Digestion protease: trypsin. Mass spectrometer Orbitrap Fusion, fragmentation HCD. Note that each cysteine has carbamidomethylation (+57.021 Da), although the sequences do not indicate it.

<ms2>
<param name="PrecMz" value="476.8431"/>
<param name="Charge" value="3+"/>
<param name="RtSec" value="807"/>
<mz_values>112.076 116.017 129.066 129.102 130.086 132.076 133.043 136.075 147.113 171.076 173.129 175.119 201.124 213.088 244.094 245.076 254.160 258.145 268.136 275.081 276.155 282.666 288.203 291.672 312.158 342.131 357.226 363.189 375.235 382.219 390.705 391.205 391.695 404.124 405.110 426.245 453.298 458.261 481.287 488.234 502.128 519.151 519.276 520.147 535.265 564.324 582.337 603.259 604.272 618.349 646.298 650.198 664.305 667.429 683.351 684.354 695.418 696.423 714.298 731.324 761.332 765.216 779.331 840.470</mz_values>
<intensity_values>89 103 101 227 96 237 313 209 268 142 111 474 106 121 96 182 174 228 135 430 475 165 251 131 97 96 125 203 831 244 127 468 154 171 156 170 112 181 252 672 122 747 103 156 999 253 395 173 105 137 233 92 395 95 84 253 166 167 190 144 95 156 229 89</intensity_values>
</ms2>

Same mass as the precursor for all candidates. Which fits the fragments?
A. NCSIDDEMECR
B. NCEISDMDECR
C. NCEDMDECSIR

The answer is C, NCEDMDECSIR.

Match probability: 99%
Labelled peaks:
ion	m/z
imm(C(cam))	133.043
y(1)	175.119
y(4)++	268.136
b(2)	275.081
y(2)	288.203
y(3)-H2O	357.226
y(3)	375.235
b(3)	404.124
internal CED	405.110
b(4)-NH3	502.128
b(4)	519.151
y(4)	535.265
y(5)-H2O	646.298
b(5)	650.198
y(5)	664.305
y(6)-H2O	761.332
b(6)	765.216
y(6)	779.331
Looks chimeric with: RPQVTLQDPDEK (3+, m/z 475.92): y(1) 147.113, b(2) 254.160, y(2) 276.155, b(3) 382.219, b(4) 481.287, y(4) 488.234, b(5) 582.337, y(5) 603.259, b(6) 695.418, y(6) 731.324